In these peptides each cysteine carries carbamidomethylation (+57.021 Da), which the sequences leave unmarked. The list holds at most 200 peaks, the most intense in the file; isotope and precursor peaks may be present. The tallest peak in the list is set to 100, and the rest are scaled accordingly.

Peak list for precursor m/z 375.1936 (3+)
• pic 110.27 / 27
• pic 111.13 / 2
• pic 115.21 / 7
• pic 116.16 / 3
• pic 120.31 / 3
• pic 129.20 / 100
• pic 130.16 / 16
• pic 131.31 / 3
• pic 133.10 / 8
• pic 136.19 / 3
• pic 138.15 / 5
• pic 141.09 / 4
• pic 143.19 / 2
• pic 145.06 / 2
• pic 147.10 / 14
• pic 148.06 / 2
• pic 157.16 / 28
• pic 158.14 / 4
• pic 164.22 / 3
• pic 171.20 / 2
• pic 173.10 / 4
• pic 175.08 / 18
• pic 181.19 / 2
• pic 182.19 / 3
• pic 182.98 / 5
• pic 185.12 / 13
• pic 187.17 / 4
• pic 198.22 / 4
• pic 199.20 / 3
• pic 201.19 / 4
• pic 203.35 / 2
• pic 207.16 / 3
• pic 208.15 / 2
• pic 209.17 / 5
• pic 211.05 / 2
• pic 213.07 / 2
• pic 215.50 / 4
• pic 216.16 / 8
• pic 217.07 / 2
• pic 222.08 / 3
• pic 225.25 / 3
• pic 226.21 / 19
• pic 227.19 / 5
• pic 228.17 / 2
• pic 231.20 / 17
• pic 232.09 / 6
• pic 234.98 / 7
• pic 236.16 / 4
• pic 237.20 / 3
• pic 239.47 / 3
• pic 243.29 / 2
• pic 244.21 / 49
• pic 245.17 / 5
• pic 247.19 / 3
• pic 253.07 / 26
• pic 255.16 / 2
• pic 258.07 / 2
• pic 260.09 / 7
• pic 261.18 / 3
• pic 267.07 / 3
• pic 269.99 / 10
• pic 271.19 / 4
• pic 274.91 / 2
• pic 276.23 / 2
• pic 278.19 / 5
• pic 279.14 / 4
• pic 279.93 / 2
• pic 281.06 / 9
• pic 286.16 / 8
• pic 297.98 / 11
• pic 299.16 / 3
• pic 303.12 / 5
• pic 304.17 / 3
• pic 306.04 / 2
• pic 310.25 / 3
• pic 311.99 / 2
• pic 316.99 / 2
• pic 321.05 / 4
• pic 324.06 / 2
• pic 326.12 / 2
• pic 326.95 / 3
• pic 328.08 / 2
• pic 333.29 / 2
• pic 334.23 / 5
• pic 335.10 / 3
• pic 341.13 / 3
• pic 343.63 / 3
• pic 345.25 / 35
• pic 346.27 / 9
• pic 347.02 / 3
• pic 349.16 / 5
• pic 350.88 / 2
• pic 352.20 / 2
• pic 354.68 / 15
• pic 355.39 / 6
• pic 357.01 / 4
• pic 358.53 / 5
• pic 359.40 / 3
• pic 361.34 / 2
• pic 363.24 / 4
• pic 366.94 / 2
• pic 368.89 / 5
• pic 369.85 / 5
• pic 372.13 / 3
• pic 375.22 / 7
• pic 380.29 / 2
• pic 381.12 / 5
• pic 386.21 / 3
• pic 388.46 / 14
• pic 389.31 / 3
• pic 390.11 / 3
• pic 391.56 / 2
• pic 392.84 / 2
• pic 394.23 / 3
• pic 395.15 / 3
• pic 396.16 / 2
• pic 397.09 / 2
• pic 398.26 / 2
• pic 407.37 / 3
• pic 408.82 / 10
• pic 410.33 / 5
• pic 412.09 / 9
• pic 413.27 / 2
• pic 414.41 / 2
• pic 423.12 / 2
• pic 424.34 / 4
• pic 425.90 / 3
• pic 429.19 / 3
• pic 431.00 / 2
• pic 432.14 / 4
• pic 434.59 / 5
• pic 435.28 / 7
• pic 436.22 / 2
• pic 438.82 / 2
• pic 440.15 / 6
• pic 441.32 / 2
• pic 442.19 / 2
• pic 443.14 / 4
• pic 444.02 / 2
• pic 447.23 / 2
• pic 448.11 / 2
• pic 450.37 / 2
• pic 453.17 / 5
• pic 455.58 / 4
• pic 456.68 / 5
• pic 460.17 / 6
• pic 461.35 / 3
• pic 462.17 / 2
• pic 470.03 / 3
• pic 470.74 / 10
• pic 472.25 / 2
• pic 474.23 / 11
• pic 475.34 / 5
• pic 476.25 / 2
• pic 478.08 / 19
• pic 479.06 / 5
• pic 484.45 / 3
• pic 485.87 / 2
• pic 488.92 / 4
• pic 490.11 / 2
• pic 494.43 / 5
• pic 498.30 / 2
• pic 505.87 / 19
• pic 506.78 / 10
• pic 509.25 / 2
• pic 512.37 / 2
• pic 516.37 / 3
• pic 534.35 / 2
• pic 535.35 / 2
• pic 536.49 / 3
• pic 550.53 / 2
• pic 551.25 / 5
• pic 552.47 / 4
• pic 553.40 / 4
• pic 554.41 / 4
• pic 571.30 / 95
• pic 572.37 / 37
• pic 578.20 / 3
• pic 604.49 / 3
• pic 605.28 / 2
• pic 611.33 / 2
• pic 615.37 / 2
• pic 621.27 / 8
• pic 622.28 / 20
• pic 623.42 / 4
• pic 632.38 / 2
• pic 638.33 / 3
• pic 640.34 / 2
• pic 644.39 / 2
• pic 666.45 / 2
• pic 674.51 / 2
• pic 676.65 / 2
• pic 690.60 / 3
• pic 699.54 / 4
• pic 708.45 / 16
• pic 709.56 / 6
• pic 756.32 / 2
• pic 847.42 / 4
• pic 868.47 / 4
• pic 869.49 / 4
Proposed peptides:
* LAACHPEGLR (99%)
Mods: only the fixed ones; Calculated mass: 1122.5604 Da; Mass error: -1.3 ppm; Bonds covered: 7 of 9
Annotated peaks: 175.08 (y1+), 345.25 (y3+), 474.23 (y4+), 571.30 (y5+), 286.16 (y5++), 708.45 (y6+), 354.68 (y6++), 505.87 (y9++), 185.12 (b2+), 157.16 (a2+), 572.37 (y5+ isotope), 709.56 (y6+ isotope)

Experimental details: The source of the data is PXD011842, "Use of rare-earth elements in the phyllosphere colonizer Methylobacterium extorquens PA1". Sample origin: Methylorubrum extorquens PA1. Recorded for this sample: strain: PA1; material: bacterial cells. The digesting enzyme was trypsin. The instrument was Orbitrap Fusion, and the fragmentation method was HCD. Fragment masses are of low resolution, good to about 0.5 m/z.